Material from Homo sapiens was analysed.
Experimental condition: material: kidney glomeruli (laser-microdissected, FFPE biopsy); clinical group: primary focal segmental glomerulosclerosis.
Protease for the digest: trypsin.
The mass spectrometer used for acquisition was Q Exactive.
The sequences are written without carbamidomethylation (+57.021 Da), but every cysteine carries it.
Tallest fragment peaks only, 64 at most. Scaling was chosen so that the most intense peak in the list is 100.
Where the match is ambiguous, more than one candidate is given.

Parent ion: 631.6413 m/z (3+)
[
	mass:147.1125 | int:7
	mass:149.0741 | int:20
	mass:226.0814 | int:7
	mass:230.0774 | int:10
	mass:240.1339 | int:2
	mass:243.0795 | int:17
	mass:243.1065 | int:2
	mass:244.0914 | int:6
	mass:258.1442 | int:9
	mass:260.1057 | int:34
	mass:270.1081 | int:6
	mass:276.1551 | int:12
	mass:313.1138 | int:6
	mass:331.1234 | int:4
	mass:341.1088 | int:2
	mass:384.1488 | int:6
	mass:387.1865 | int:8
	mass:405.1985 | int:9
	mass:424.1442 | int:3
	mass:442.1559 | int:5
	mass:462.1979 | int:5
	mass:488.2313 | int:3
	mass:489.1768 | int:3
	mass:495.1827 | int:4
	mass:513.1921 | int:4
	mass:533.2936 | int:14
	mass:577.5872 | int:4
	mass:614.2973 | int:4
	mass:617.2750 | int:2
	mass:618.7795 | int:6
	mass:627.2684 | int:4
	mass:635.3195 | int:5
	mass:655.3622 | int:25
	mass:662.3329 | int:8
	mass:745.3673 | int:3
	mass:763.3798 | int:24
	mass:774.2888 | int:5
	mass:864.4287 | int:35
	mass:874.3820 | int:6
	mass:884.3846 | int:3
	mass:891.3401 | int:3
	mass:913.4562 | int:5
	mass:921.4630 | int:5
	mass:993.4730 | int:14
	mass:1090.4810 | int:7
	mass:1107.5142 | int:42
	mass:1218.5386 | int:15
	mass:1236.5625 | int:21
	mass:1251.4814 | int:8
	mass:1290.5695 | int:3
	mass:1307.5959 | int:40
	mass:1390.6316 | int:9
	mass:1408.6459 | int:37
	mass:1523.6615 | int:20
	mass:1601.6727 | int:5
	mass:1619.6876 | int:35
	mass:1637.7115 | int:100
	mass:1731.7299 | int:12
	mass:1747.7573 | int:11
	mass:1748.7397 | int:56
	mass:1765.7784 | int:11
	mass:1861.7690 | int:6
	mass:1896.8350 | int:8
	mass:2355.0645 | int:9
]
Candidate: not identified
Precursor neutral mass: 1891.902 Da